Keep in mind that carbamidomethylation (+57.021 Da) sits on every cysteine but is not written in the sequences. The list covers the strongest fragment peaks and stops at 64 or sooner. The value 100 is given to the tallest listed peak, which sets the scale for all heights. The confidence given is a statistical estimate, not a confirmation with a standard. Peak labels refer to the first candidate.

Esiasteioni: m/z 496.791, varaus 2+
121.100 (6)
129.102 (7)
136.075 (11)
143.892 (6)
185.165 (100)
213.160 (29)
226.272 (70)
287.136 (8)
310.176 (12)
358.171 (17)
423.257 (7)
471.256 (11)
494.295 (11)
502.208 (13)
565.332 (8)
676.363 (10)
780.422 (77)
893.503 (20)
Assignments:
- y2, 310.176
- y3, 423.257
- y4, 494.295
- y5, 565.332
- y7, 780.422
- y8, 893.503
- b2, 213.160
- y1-H2O, 129.102
- y6-NH3, 676.363
- a2, 185.165
- internal-SQA, 287.136
- internal-SQAA, 358.171
- immonium Y, 136.075
Candidate peptides:
  VLSQAALYK: 99%
Theoretical neutral mass: 991.5702 Da; Bonds covered: 6 of 8; Source protein: DNA-directed RNA polymerase subunit beta'' (rpoC2, Q7PCJ6); Position in protein: 3082-3090; Taxon: Chlamydomonas reinhardtii; Observed mass: 991.567 Da; Residues the ladder does not order: S3-Q4, Y8-K9

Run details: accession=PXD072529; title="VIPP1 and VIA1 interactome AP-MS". The study's record names Synechocystis sp. PCC 6803 and Chlamydomonas reinhardtii. Sample conditions: extract: co-immunoprecipitation eluate, in-gel trypsin digest. For digestion, trypsin was used. Acquired with HCD fragmentation.